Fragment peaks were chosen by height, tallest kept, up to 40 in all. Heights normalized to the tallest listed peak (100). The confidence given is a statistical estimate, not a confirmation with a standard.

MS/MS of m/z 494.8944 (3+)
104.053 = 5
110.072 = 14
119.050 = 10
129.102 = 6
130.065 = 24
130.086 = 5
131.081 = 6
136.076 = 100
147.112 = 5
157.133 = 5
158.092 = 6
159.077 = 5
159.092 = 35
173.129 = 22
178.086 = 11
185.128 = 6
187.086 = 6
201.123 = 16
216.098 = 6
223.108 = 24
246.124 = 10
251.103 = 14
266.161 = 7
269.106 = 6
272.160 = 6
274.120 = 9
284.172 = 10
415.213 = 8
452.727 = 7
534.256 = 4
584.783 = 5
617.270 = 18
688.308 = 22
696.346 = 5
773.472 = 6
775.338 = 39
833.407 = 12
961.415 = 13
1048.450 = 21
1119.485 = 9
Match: YSIASWSASDMHK
Confidence in the match: 99%
Alternative assignments: -
Modifications: none | Precursor mass error: +0.3 ppm | Intensity explained: 81% | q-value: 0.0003 | Protein match: RING-type E3 ubiquitin transferase (NEMVEDRAFT_v1g244505, A7SDG7) | Neutral mass: 1481.661 Da
What each peak is: imm(Y) 136.08 | y7 775.34 | imm(W) 159.09 | a2 223.11 | y6 688.31 | internal-SI-28 173.13 | y9 1048.45 | y5 617.27 | internal-SI 201.12 | b2 251.10 | imm(H) 110.07 | y8 961.42 | y2 284.17 | internal-SW-28 246.12 | internal-SW 274.12 | y10 1119.49 | y3 415.21 | y2-18 266.16 | internal-MH 269.11 | y1-18 129.10 | internal-IA 185.13 | internal-SIA 272.16 | internal-AS-28 131.08 | internal-IA-28 157.13 | imm(M) 104.05 | y1 147.11 | y1-17 130.09 | internal-AS 159.08

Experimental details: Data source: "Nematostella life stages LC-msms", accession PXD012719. Species of origin: Nematostella vectensis. The proteins had been digested by trypsin. Measurements were performed with Q Exactive as the instrument. The peak lists were processed by MaxQuant, which moves fragments of known charge to their 1+ m/z.